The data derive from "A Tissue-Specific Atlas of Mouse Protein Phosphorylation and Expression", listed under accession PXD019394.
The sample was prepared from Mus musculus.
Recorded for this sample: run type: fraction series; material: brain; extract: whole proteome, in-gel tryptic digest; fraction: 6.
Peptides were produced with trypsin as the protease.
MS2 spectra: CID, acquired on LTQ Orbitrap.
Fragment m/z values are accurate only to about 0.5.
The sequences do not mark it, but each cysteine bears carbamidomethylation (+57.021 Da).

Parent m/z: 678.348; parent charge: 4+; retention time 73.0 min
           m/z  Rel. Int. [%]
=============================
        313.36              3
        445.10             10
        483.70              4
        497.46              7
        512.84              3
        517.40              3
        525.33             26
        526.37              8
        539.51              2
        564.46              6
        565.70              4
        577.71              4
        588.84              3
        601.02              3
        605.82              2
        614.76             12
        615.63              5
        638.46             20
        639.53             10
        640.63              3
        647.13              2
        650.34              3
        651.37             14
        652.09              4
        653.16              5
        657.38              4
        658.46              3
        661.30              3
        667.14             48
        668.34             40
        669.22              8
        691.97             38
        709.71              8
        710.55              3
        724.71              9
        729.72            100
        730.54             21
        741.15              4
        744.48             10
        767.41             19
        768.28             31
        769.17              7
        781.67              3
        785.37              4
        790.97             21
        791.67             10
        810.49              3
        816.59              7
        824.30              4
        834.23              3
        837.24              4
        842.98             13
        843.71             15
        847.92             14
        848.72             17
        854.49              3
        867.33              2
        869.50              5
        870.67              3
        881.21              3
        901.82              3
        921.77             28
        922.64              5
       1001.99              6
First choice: ALGVALLACFCSDPELASHPQVLNK 99%
Calculated mass: 2709.3618 Da | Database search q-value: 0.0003 | Stretches of unproven order: A1-L2, G3-V4, A8-C9, P14-K25
Peak identities:
  445.10 y12^3+
  525.33 b6
  526.37 b6 isotope
  614.76 y16^3+
  638.46 b7
  639.53 b7 isotope
  667.14 y12^2+
  691.97 y18^3+
  724.71 y13^2+
  729.72 y19^3+ or b14-H2O^2+
  767.41 y20^3+
  768.28 y14^2+
  790.97 y21^3+
  842.98 y23^3+
  847.92 y15^2+
  869.50 b9
  870.67 b9 isotope
  921.77 y16^2+